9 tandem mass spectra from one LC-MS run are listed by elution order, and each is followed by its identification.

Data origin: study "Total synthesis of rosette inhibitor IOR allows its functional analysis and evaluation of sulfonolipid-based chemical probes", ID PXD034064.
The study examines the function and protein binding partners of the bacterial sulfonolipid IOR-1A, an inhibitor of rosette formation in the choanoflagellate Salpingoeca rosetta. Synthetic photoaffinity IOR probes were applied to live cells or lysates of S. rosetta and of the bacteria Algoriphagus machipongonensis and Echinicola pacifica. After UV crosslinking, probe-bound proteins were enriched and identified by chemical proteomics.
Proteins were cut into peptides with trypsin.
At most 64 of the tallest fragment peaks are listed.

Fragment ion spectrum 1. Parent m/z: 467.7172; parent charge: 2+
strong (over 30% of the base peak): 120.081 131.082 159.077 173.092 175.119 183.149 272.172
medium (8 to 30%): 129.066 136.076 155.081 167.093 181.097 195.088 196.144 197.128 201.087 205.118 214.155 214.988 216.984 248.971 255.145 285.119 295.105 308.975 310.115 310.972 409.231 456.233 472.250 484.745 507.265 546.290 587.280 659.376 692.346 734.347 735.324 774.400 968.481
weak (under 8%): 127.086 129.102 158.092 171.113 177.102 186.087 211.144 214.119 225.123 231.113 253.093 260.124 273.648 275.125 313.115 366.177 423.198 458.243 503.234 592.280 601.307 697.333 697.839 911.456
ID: AEFDAEPR 98%
Share of listed intensity explained: 35%
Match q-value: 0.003
Marked peaks: 120.081 = immonium F; 158.092 = y1-NH3; 173.092 = a2; 175.119 = y1; 201.087 = b2; 255.145 = y2-NH3; 272.172 = y2; 472.250 = y4; 587.280 = y5; 734.347 = y6

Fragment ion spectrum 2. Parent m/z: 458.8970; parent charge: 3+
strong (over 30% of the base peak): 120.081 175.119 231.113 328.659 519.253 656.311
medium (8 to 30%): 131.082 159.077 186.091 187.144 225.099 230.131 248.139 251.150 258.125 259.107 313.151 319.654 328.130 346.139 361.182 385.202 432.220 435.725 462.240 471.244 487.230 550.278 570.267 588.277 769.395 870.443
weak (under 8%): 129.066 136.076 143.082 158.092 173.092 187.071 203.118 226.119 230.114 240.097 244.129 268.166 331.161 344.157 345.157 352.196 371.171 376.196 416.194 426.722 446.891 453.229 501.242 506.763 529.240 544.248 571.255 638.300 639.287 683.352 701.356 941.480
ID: QFSAATLHSAGER 99%
Share of listed intensity explained: 77%
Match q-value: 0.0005
Marked peaks: 120.081 = immonium F; 129.066 = int(AG); 131.082 = int(SA-CO); 143.082 = int(AA); 158.092 = y1-NH3; 159.077 = int(SA); 173.092 = int(AT); 175.119 = y1; 187.071 = int(GE); 225.099 = int(HS); 226.119 = int(AAT-H2O); 230.114 = int(SAA); 244.129 = int(AAT); 248.139 = a2; 251.150 = int(LH); 258.125 = b2-H2O; 259.107 = b2-NH3; 319.654 = y6-H2O^2; 328.659 = y6^2; 331.161 = int(SAAT); 344.157 = y3-NH3; 345.157 = b3-H2O; 346.139 = b3-NH3; 352.196 = int(TLH); 361.182 = y3; 376.196 = y7-H2O^2; 385.202 = y7^2; 416.194 = b4-H2O; 426.722 = y8-H2O^2; 432.220 = y4; 435.725 = y8^2; 462.240 = y9-H2O^2; 471.244 = y9^2; 487.230 = b5-H2O; 501.242 = y5-H2O; 506.763 = y10^2; 519.253 = y5; 550.278 = y11^2; 588.277 = b6-H2O; 638.300 = y6-H2O; 639.287 = y6-NH3; 656.311 = y6; 701.356 = b7-H2O; 769.395 = y7; 870.443 = y8; 941.480 = y9

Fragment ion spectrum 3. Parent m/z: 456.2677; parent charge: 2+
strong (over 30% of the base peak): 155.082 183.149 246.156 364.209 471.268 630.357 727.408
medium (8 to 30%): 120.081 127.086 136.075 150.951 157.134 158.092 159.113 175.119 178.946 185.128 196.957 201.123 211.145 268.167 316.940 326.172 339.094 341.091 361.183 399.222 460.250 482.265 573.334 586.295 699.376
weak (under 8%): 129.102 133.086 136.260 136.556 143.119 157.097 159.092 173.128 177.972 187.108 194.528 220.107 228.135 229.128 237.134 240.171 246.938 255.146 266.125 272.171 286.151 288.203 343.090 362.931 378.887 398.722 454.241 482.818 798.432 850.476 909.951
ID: IAPGIVDAR 99%
Share of listed intensity explained: 40%
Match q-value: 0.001
Marked peaks: 157.134 = a2; 158.092 = y1-NH3; 175.119 = y1; 185.128 = b2; 229.128 = y2-NH3; 246.156 = y2; 268.167 = int(PGI); 361.183 = y3; 364.209 = y7^2; 399.222 = int(IVDA); 460.250 = y4; 573.334 = y5; 630.357 = y6; 727.408 = y7

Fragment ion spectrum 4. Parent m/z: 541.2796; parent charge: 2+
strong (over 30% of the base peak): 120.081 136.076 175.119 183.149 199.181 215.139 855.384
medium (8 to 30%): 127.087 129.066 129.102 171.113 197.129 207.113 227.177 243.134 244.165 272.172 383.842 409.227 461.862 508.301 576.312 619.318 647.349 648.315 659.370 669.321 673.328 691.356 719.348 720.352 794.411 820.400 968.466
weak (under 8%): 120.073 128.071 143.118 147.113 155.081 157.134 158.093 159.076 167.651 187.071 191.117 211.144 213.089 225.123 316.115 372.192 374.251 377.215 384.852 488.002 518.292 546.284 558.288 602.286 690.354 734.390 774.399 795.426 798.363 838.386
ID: ILGEEYTTR 90%
Share of listed intensity explained: 36%
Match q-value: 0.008
Marked peaks: 136.076 = immonium Y; 158.093 = y1-NH3; 175.119 = y1; 199.181 = a2; 227.177 = b2; 316.115 = int(GEE); 377.215 = y3; 669.321 = y5; 798.363 = y6; 855.384 = y7; 968.466 = y8

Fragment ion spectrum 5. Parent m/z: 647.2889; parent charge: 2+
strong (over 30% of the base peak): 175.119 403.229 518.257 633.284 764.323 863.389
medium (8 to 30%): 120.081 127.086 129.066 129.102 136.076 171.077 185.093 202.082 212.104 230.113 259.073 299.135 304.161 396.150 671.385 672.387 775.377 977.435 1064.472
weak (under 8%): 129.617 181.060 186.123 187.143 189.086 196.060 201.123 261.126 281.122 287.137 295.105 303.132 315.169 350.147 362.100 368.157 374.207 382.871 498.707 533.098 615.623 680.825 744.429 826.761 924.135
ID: GATSNVMDDVER 99%
Share of listed intensity explained: 64%
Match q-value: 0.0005
Marked peaks: 129.066 = b2; 171.077 = int(TS-H2O); 175.119 = y1; 189.086 = int(TS); 202.082 = int(SN); 212.104 = b3-H2O; 230.113 = b3; 287.137 = y2-NH3; 299.135 = b4-H2O; 303.132 = int(TSN); 304.161 = y2; 362.100 = int(MDD); 403.229 = y3; 518.257 = y4; 633.284 = y5; 764.323 = y6; 863.389 = y7; 977.435 = y8; 1064.472 = y9

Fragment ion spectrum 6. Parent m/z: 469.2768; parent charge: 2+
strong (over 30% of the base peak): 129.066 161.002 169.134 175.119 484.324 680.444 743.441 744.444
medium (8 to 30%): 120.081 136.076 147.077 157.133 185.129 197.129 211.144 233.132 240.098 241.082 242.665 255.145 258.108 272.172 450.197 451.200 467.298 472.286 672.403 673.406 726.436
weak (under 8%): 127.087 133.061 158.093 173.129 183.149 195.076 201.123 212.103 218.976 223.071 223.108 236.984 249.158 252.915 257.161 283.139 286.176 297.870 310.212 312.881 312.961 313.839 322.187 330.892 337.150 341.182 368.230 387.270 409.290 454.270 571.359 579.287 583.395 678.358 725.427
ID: EQPVPLVR 98%
Share of listed intensity explained: 32%
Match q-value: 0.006
Marked peaks: 158.093 = y1-NH3; 175.119 = y1; 240.098 = b2-H2O; 241.082 = b2-NH3; 242.665 = y4^2; 257.161 = y2-NH3; 258.108 = b2; 310.212 = int(VPL); 337.150 = b3-H2O; 387.270 = y3; 467.298 = y4-NH3; 484.324 = y4; 583.395 = y5; 680.444 = y6

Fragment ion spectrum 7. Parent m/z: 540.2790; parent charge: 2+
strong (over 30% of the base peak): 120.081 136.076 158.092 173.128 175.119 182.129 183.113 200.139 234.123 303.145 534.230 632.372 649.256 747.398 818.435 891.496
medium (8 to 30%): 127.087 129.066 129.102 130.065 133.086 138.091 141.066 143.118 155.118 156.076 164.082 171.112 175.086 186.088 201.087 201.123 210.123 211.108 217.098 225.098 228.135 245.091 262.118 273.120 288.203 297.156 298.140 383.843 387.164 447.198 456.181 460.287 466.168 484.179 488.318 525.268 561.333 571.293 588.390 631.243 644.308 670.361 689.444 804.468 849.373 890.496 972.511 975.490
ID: NFADATTLAR 99%
Share of listed intensity explained: 33%
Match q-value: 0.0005
Marked peaks: 120.081 = immonium F; 158.092 = y1-NH3; 175.119 = y1; 234.123 = a2; 245.091 = b2-NH3; 262.118 = b2; 460.287 = y4; 561.333 = y5; 632.372 = y6; 747.398 = y7; 818.435 = y8

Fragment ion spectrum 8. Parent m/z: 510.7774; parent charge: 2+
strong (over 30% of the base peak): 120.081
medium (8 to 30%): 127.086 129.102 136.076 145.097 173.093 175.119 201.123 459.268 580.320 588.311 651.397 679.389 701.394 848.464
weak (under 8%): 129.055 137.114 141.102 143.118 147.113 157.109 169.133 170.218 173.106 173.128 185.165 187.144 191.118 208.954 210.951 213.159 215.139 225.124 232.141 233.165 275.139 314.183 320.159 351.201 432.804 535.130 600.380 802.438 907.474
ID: TAFLEQVGR 99%
Share of listed intensity explained: 58%
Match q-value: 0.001
Marked peaks: 120.081 = immonium F; 145.097 = a2; 157.109 = y1-H2O; 173.093 = b2; 175.119 = y1; 232.141 = y2; 314.183 = y3-NH3; 320.159 = b3; 351.201 = y6^2; 459.268 = y4; 588.311 = y5; 701.394 = y6; 848.464 = y7

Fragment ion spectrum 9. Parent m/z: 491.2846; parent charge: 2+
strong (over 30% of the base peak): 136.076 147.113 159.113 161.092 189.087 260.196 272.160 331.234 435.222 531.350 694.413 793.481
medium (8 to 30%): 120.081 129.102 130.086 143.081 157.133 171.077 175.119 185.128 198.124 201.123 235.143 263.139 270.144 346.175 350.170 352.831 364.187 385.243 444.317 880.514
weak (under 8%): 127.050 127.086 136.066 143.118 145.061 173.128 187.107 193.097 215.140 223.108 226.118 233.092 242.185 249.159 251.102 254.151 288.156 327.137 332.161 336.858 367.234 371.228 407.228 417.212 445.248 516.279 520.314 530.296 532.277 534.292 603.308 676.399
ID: TSVYSLALK 99%
Share of listed intensity explained: 83%
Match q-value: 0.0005
Marked peaks: 129.102 = y1-H2O; 130.086 = y1-NH3; 136.076 = immonium Y; 147.113 = y1; 157.133 = int(LA-CO); 159.113 = int(SV-CO); 161.092 = a2; 171.077 = b2-H2O; 173.128 = int(SL-CO); 185.128 = int(LA); 187.107 = int(SV); 189.087 = b2; 201.123 = int(SL); 223.108 = int(YS-CO); 233.092 = int(YS-H2O); 235.143 = int(VY-CO); 242.185 = y2-H2O; 251.102 = int(YS); 254.151 = int(SLA-H2O); 260.196 = y2; 263.139 = int(VY); 270.144 = b3-H2O; 272.160 = int(SLA); 288.156 = b3; 331.234 = y3; 332.161 = int(SVY-H2O); 346.175 = int(YSL-H2O); 350.170 = int(SVY); 364.187 = int(YSL); 385.243 = int(SLAL); 435.222 = int(YSLA); 444.317 = y4; 531.350 = y5; 676.399 = y6-H2O; 694.413 = y6; 793.481 = y7; 880.514 = y8